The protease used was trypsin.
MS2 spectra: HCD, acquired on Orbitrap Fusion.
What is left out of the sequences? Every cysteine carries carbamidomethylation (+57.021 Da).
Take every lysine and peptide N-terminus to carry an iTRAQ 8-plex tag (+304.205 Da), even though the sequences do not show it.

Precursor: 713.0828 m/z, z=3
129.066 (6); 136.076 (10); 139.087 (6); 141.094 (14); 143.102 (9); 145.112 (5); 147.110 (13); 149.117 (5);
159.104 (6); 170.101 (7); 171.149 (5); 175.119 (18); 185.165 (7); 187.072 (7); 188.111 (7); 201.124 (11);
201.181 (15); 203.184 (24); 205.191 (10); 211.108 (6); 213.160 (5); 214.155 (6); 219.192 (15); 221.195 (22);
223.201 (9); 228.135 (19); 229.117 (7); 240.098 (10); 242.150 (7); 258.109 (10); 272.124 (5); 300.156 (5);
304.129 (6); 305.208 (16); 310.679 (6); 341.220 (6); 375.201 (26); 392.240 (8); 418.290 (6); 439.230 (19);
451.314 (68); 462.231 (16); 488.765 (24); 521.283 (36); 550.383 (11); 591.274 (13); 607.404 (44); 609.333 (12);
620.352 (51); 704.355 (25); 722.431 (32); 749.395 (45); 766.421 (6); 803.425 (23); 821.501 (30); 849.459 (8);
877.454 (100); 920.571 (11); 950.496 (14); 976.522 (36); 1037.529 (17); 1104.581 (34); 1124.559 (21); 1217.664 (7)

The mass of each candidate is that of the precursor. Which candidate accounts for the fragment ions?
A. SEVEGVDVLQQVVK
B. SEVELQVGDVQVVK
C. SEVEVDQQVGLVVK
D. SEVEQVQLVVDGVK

Candidate D: SEVEQVQLVVDGVK. Count the b and y ions that match: 6 for A, 6 for B, 6 for C and 14 for D.

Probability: 0.99
Fragment matches:
ion	m/z
int(LV-28)	185.17
int(EV-28)	201.12
int(EV-18)	211.11
int(LV)	213.16
int(QL-28)	214.16
int(QV)	228.14
int(EV)	229.12
int(EQ-18)	240.10
int(QL)	242.15
int(EQ)	258.11
int(VDG)	272.12
b1	392.24
y1	451.31
b2	521.28
y2	550.38
y3	607.40
b3	620.35
y4	722.43
b4	749.40
y5	821.50
a5	849.46
b5	877.45
y6	920.57
b6	976.52
b7	1104.58
b8	1217.66